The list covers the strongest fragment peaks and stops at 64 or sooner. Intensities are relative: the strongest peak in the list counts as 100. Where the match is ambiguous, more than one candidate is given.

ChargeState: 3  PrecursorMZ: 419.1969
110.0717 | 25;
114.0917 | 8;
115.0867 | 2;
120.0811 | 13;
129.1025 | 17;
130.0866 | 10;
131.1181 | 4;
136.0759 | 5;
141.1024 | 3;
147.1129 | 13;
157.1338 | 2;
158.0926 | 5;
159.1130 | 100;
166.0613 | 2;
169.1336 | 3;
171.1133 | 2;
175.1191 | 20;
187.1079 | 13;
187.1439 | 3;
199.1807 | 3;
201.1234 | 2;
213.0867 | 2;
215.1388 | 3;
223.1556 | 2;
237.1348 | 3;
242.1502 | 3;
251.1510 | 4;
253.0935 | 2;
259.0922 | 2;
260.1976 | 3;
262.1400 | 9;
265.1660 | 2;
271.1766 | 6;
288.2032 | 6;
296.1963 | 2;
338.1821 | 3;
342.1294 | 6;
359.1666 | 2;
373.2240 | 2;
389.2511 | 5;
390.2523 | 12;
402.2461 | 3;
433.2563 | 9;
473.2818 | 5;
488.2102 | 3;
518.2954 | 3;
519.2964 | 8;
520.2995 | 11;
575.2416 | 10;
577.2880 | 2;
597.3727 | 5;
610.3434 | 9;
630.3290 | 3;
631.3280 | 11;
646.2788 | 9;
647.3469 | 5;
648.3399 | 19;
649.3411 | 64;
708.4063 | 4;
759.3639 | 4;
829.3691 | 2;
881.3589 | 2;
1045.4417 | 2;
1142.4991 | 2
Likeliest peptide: LPTDHDSLDDK
Assignment confidence: fairly high
Monoisotopic mass: 1254.5728 Da | Share of listed intensity explained: 16% | Bonds covered: 6 of 10
Fragment annotation:
immonium H 110.0717
y1-H2O 129.1025
y1 147.1129
y1-NH3 130.0866
y2 262.1400
y9 1045.4417
y7 829.3691
y5 577.2880
y10 1142.4991

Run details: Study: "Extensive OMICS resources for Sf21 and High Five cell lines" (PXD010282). Species in the dataset: Spodoptera frugiperda and Trichoplusia ni. Proteins were subjected to digestion with trypsin. Peaks come from MaxQuant's processed lists, in which most multiply charged fragments are given as 1+.